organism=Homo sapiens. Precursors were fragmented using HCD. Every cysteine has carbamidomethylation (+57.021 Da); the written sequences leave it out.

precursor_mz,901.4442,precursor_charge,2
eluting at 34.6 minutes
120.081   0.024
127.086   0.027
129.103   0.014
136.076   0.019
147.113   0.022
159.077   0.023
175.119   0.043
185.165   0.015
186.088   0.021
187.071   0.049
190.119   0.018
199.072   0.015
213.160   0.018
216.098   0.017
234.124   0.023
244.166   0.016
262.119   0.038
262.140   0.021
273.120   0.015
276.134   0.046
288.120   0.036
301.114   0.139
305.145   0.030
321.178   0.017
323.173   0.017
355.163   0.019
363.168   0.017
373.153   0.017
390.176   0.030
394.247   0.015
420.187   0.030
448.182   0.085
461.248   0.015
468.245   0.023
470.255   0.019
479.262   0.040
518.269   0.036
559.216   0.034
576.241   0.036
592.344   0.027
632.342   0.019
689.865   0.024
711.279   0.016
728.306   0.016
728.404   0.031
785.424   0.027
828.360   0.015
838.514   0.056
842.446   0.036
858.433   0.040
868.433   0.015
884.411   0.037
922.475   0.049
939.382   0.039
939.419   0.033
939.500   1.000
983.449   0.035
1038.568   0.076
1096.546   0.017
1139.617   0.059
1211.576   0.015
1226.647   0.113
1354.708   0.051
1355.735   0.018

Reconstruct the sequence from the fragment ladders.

The precursor, m/z 901.4442 with charge state 2+, has neutral mass 1800.874 Da.

Reading the y ions from the C-terminus, with water plus a proton (19.018) as the start:
y1 175.119: +156.101 = R
y ion 461.248: +286.129 = a stretch that the mass alone does not identify
y ion 518.269: +57.021 = G
y ion 728.404: +210.135 = tentatively L/I + P, order unknown
y ion 785.424: +57.020 = G
y ion 842.446: +57.022 = G
y ion 939.500: +97.054 = P
y ion 1038.568: +99.068 = V
y ion 1139.617: +101.049 = T
y ion 1226.647: +87.030 = S
y ion 1354.708: +128.061 = Q
Beyond the last y ion, up to the whole peptide (MH+): 447.17 = a stretch that the mass alone does not identify

Take a proton (1.007) as the start and read the b series from the N-terminus:
b ion 187.071: +186.064 = tentatively W, or A + D, or E + G, order unknown
b ion 301.114: +114.043 = N
b ion 448.182: +147.068 = F
b ion 576.241: +128.059 = Q

Putting the steps together: <186.064>NFQSTVPGG<210.135>G<286.129>R. This is not a full sequence.

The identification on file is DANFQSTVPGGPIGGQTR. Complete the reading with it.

DA weighs 186.064, for the gap of 186.064.
PI weighs 210.137, for the gap of 210.135.
GQT weighs 286.128, for the gap of 286.129.
Its calculated mass is 1800.875 Da, and the precursor gives 1800.874.

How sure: near certain
Labelled peaks:
mz,ion
175.12,y1
461.25,y4
518.27,y5
728.40,y7
785.42,y8
842.45,y9
939.50,y10
470.26,y10 2+
1038.57,y11
1139.62,y12
1226.65,y13
1354.71,y14
187.07,b2
301.11,b3
448.18,b4
576.24,b5
922.48,y10-NH3
559.22,b5-NH3
159.08,a2
273.12,a3
420.19,a4
186.09,AN internal
216.10,QS internal
234.12,NF-CO internal
262.12,NF internal
276.13,FQ internal
363.17,FQS internal
390.18,NFQ internal
479.26,PGGPIG internal
120.08,immonium F